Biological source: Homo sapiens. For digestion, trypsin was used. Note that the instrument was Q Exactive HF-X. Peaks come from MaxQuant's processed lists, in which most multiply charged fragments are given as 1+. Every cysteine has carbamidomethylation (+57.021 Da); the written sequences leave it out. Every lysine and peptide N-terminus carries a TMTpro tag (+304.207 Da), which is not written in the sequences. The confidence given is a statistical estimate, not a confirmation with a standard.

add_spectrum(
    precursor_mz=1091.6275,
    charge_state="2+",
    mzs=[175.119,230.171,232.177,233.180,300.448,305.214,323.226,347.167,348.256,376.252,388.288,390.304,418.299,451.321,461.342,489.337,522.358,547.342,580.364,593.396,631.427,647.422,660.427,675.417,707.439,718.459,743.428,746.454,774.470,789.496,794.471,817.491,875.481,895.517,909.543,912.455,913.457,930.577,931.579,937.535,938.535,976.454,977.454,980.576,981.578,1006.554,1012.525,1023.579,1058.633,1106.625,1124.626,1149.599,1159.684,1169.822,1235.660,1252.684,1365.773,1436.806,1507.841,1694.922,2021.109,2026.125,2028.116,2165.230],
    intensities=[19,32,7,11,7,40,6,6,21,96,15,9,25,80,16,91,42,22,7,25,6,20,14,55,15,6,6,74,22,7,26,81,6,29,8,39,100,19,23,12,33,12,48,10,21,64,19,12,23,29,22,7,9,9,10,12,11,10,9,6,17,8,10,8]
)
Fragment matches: y1 451.321, y2 522.358, y3 593.396, y4 707.439, y5 794.471, y6 895.517, y7 1023.579, y8 1124.626, y9 1252.684, y10 1365.773, y11 1436.806, y12 1507.841, b1 376.252, b2 489.337, b3 675.417, b4 746.454, b5 817.491, b6 930.577, b7 1058.633, b8 1159.684, y7-NH3 1006.554, y8-H2O 1106.625, y9-NH3 1235.660, a1 348.256, a2 461.342, a3 647.422, a4 718.459, a5 789.496, cleaved tag 305.214
Proposed peptide: AIWAALQTQTSNAAK
ID confidence: confident
Mods: only the fixed ones
Elemental formula: C85[13C]14H162N22[15N]4O28
Calculated monoisotopic mass: 2181.2403 Da
Error: +0.1 ppm
Bonds covered: 14 of 14
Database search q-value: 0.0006
Protein match: UDP-glucose:glycoprotein glucosyltransferase 1 (UGGT1, Q9NYU2)
Protein positions: 813-827
Organism: Homo sapiens